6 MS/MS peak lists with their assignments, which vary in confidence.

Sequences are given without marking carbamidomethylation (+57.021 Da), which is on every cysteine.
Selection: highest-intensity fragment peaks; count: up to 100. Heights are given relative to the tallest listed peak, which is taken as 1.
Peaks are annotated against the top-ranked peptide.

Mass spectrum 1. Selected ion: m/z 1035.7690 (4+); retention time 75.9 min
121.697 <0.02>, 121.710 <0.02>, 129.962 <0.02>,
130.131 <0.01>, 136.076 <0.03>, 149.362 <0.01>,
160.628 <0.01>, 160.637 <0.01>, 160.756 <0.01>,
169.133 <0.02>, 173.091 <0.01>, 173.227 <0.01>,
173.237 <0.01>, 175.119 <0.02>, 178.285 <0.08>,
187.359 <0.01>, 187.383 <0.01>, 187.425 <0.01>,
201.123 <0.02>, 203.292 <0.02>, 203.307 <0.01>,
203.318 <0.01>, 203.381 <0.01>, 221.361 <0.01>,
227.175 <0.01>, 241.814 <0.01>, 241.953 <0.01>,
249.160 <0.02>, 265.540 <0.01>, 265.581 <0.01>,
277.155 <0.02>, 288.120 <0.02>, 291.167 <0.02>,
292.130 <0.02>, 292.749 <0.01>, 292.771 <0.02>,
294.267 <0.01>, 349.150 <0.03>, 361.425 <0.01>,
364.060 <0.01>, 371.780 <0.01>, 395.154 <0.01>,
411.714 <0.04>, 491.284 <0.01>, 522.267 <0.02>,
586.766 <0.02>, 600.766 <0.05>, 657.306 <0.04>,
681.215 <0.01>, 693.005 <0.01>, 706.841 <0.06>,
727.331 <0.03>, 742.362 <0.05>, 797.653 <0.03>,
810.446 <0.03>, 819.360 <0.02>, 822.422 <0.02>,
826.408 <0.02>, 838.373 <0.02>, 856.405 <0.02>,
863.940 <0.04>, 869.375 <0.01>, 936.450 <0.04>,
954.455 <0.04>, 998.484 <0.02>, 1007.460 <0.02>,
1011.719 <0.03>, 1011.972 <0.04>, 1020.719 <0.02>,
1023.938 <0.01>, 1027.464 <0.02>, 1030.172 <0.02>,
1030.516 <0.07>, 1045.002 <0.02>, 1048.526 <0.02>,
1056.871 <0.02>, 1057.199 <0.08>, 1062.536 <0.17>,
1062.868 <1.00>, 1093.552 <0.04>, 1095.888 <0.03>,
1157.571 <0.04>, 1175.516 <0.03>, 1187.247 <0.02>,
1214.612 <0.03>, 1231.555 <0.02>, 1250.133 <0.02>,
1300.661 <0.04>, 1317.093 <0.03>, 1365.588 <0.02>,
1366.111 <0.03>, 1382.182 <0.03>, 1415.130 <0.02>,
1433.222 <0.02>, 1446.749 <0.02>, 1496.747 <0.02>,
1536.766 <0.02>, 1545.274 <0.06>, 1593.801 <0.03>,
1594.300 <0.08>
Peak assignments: no assignments
Ranking: no peptide assigned

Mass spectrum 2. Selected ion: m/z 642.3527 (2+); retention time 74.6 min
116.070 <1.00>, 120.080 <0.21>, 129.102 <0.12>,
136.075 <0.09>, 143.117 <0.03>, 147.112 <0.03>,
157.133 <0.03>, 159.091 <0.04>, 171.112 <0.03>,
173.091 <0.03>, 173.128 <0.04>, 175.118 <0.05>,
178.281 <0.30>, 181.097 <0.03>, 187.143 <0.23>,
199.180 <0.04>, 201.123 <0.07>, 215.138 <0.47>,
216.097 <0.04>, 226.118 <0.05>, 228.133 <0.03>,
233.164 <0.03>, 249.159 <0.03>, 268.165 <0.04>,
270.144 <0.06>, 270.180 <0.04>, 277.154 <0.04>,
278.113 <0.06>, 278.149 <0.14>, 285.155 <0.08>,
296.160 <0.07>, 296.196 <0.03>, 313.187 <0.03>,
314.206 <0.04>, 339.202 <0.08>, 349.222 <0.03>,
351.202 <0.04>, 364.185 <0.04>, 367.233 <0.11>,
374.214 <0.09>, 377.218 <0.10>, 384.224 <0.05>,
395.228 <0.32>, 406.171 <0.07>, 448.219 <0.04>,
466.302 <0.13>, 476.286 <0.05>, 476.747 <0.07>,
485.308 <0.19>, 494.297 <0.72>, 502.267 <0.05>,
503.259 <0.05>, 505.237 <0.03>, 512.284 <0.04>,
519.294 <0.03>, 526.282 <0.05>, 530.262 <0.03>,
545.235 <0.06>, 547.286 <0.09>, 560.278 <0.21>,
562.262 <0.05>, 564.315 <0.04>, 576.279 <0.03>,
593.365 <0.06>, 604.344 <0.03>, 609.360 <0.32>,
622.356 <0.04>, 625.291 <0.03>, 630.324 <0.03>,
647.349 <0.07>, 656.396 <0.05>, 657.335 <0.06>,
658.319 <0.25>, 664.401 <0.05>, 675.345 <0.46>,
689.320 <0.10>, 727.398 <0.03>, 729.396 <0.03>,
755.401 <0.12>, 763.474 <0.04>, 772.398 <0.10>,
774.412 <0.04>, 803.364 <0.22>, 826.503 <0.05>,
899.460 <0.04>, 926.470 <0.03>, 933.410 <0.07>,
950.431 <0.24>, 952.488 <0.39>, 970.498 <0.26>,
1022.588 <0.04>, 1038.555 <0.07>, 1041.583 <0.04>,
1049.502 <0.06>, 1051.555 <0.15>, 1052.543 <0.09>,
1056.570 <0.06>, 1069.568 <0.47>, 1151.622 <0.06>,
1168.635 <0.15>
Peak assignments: 116.070 y1 +P; 215.138 y2 +V; 314.206 y3 +V; 609.360 y6 +PPT; 270.180 b3 +VGI; 384.224 b4 +N; 547.286 b5 +Y; 675.345 b6 +Q; 772.398 b7 +P; 970.498 b9 +PT; 1069.568 b10 +V; 1168.635 b11 +V; 296.196 y3-H2O; 494.297 y5-H2O; 530.262 b5-NH3; 657.335 b6-H2O; 658.319 b6-NH3; 952.488 b9-H2O; 1051.555 b10-H2O; 1052.543 b10-NH3; 129.102 a2; 519.294 a5; 647.349 a6; 143.117 int GI-CO; 171.112 int GI; 173.128 int TV-CO; 201.123 int TV; 226.118 int QP; 228.133 int IN; 278.113 int NY; 278.149 int PPT-H2O; 285.155 int GIN; 296.160 int PPT; 395.228 int PPTV; 406.171 int NYQ; 448.219 int GINY; 136.075 imm Y
Ranking: {"VGINYQPPTVVP": "very high, 99%"}
Modifications: none; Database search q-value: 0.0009

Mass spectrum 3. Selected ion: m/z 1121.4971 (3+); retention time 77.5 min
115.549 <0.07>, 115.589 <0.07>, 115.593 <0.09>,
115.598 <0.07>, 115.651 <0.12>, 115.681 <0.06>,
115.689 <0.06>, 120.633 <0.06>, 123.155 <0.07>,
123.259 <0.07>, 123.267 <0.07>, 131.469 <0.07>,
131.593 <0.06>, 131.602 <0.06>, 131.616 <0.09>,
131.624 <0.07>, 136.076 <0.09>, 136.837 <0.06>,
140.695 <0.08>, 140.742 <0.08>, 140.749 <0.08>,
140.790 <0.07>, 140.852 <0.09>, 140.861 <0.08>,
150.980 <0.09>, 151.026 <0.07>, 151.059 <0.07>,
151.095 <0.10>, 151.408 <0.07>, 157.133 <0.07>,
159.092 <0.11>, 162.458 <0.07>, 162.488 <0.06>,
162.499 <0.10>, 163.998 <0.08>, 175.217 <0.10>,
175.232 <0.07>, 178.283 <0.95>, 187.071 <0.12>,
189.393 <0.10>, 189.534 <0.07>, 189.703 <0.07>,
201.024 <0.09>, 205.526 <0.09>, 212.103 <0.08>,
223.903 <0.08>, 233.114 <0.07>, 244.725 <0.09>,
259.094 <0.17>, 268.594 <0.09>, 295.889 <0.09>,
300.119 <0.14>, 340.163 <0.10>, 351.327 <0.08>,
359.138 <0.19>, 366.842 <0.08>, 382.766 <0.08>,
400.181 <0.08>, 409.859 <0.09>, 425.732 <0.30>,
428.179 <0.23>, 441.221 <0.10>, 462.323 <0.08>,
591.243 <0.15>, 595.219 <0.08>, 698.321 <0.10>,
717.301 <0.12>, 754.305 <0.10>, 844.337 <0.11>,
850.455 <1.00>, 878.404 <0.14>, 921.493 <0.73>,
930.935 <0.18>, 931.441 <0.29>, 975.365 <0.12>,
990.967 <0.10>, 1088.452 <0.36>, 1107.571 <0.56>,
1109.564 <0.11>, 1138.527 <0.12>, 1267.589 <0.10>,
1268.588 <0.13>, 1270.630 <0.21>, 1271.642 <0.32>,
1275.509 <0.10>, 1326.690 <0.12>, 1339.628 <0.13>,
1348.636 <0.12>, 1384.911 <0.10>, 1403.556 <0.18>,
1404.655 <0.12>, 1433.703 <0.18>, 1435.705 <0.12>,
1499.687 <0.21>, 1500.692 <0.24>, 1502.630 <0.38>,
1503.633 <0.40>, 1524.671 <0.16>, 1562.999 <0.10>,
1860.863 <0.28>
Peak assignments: 441.221 y3 +HER; 850.455 y7; 425.732 y7 2+; 921.493 y8 +A; 1107.571 y9 +W; 1270.630 y10 +Y; 1433.703 y11 +Y; 1860.863 y15; 930.935 y15 2+; 1503.633 y24 2+; 844.337 b6; 975.365 b7 +M; 1088.452 b8 +I; 1403.556 b11 +GEE; 1502.630 b12 +V; 300.119 int PSD; 428.179 int PSDQ; 591.243 int PSDQY; 754.305 int PSDQYY; 136.076 imm Y; 159.092 imm W; 931.441 y15 2+ 13C; 1271.642 y10 13C
Ranking: {"LRSY(ph)EDMIGEEVPSDQYYWAPLAQHER": "low, 55%", "LRS(ph)YEDMIGEEVPSDQYYWAPLAQHER": "very low, 30%"}
The fragments leave the site open.

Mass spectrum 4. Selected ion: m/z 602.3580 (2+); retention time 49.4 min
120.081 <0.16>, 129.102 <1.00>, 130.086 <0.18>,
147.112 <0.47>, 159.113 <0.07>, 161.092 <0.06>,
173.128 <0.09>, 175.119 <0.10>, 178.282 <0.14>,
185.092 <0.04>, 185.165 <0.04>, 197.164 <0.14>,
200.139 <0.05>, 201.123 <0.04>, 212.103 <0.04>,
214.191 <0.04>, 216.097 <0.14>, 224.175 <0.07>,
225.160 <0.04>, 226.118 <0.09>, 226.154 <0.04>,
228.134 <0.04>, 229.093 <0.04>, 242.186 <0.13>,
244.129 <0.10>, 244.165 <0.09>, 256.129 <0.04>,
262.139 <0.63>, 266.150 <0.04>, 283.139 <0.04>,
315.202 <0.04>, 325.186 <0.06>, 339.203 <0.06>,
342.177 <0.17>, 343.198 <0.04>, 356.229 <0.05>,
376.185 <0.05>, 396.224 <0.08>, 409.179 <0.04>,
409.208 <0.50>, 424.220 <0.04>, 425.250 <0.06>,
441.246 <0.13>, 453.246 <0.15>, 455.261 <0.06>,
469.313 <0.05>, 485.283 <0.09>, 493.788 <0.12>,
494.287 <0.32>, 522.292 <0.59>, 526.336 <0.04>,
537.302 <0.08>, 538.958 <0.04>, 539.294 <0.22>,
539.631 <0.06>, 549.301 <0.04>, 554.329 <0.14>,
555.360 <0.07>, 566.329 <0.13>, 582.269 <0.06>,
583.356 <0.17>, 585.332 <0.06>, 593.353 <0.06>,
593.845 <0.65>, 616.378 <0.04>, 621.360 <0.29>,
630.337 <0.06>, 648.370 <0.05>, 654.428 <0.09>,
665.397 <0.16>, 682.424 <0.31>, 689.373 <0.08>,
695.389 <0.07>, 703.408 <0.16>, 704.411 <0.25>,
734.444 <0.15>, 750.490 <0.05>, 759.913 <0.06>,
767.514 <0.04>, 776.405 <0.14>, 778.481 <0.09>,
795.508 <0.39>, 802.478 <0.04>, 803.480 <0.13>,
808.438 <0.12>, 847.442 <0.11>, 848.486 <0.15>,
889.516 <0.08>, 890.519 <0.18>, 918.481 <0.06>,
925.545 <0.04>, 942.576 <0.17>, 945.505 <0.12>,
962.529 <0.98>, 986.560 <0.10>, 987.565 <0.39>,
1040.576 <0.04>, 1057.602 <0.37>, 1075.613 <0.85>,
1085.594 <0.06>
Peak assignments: 147.112 y1 +K; 262.139 y2 +D; 409.208 y3 +F; 522.292 y4 +L; 621.360 y5 +V; 734.444 y6 +L; 848.486 y7 +N; 962.529 y8 +N; 1075.613 y9 +L; 242.186 b2 +KL; 356.229 b3 +N; 583.356 b5 +NL; 682.424 b6 +V; 795.508 b7 +L; 942.576 b8 +F; 1057.602 b9 +D; 129.102 y1-H2O; 130.086 y1-NH3; 244.129 y2-H2O; 945.505 y8-NH3; 224.175 b2-H2O; 225.160 b2-NH3; 339.203 b3-NH3; 453.246 b4-NH3; 566.329 b5-NH3; 665.397 b6-NH3; 778.481 b7-NH3; 925.545 b8-NH3; 1040.576 b9-NH3; 214.191 a2; 555.360 a5; 654.428 a6; 767.514 a7; 593.353 precursor-H2O 2+; 593.845 precursor-NH3 2+; 200.139 int LN-CO; 228.134 int LN; 229.093 int NN; 342.177 int LNN; 376.185 int LFD; 441.246 int NNLV; 455.261 int LNNL; 120.081 imm F
Ranking: {"KLNNLVLFDK": "very high, 99%"}
Modifications: none; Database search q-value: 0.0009

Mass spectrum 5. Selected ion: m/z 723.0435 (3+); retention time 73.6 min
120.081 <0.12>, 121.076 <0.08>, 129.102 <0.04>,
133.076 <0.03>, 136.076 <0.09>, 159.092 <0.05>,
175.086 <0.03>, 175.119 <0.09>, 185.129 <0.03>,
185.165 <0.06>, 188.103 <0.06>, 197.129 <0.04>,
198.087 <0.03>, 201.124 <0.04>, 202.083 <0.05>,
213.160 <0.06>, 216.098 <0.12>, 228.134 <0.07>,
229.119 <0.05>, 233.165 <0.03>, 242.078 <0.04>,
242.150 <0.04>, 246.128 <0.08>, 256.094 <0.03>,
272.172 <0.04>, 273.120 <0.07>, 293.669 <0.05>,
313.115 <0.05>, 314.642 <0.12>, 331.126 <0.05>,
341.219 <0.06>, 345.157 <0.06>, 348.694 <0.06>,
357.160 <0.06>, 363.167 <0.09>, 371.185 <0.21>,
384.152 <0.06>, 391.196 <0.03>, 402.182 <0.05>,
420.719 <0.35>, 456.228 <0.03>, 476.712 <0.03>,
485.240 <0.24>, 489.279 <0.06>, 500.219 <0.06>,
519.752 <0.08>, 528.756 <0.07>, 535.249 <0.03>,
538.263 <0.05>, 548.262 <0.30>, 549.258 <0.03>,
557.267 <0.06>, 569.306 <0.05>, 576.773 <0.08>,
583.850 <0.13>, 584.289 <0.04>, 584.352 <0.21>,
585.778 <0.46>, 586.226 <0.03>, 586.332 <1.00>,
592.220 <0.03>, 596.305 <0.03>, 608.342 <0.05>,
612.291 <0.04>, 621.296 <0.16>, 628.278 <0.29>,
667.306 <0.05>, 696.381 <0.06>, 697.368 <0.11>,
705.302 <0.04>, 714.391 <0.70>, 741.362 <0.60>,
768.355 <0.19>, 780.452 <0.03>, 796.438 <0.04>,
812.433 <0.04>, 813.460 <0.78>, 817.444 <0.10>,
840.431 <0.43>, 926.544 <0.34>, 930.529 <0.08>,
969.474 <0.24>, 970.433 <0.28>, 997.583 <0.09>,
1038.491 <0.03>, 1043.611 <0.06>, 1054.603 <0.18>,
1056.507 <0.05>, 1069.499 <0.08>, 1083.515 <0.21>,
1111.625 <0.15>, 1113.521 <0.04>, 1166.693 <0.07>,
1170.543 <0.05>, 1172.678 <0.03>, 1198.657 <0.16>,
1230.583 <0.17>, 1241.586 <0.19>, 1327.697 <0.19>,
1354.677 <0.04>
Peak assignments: no assignments
Ranking: no reliable match

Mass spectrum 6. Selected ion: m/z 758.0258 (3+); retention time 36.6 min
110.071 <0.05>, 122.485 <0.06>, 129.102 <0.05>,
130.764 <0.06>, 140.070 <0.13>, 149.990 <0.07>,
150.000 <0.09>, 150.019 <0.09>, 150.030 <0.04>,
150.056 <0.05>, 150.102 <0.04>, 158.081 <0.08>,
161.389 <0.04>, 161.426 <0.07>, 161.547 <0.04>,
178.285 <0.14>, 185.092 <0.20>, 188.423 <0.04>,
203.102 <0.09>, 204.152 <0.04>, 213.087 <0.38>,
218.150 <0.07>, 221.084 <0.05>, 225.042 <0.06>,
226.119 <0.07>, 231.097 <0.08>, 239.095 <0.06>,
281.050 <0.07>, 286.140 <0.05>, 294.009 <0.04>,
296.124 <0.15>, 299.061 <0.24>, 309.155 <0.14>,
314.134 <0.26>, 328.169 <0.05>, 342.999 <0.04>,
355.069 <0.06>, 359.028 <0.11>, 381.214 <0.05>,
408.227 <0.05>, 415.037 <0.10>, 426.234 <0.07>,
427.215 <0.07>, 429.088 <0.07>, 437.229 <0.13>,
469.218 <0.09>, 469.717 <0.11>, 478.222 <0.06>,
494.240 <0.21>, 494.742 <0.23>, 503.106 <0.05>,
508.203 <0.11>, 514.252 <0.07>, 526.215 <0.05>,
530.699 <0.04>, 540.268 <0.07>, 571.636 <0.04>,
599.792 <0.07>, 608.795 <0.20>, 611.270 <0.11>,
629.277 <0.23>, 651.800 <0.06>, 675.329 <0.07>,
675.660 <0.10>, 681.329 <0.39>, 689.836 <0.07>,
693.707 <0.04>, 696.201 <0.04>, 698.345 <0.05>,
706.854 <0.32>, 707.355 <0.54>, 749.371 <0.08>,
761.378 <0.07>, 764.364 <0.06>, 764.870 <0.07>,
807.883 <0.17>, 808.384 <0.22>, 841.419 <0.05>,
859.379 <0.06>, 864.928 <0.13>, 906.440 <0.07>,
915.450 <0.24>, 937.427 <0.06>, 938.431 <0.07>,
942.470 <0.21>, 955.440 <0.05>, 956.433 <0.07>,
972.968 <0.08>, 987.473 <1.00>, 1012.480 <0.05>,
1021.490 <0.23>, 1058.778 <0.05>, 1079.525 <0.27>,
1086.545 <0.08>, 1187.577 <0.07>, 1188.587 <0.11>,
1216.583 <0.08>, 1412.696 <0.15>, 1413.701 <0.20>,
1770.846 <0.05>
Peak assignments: 218.150 y2 +AK; 761.378 y6; 987.473 y8 +PE; 494.240 y8 2+; 1086.545 y9 +V; 1187.577 y10 +T; 1413.701 y12 +PQ(deam); 707.355 y12 2+; 764.870 y13 2+ +D; 808.384 y14 2+ +S; 864.928 y15 2+ +L; 915.450 y16 2+ +T; 972.968 y17 2+ +D; 1021.490 y18 2+ +P; 681.329 y18 3+; 231.097 b2 +ET; 859.379 b8; 956.433 b9 +P; 129.102 y1-H2O; 698.345 y12-H2O 2+; 906.440 y16-H2O 2+; 1012.480 y18-H2O 2+; 213.087 b2-H2O; 526.215 b5-H2O; 938.431 b9-H2O; 203.102 a2; 514.252 int PDTLS; 494.742 y8 2+ 13C; 1188.587 y10 13C
Ranking: {"ETPDTLSDPQ(deam)TVPEEEREAK": "moderate, 65%"}

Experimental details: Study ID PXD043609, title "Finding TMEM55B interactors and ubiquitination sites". The sample was prepared from Homo sapiens. Conditions of this sample: strain: U2OS; material: cells; genotype: overexpression of TMEM55B-GFP; extract: GFP immunoprecipitation, gel bands. Enzyme used for proteolysis: trypsin. Recorded with HCD fragmentation (instrument: Orbitrap Fusion Lumos).